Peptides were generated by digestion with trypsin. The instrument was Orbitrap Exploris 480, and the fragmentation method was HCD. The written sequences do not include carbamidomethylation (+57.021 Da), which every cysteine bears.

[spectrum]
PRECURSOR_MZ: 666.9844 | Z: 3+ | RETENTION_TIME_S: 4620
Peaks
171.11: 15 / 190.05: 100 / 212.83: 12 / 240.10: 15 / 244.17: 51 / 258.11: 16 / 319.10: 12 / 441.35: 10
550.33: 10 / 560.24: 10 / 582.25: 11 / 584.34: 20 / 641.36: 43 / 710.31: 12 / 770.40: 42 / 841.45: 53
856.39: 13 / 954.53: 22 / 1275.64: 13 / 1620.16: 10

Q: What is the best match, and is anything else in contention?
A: [Acetyl]-M[Oxidation]EQLDNQQLAEGPGSVPK [99%]

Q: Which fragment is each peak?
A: 190.05 is b1; 240.10 is int(EQ-H2O); 244.17 is y2; 258.11 is int(EQ); 319.10 is b2; 560.24 is b4; 584.34 is y6; 641.36 is y7; 770.40 is y8; 841.45 is y9; 954.53 is y10

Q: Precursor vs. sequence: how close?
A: The theoretical value, m/z 666.9861, yields a relative error of -2.5 ppm.

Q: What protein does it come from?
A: Uncharacterized protein (RvY_08222-1, A0A1D1V541, Ramazzottius varieornatus), residues 1 to 18.

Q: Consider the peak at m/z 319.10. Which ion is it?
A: m/z 319.10 represents b2, namely the first 2 residues (ME), charge 1+.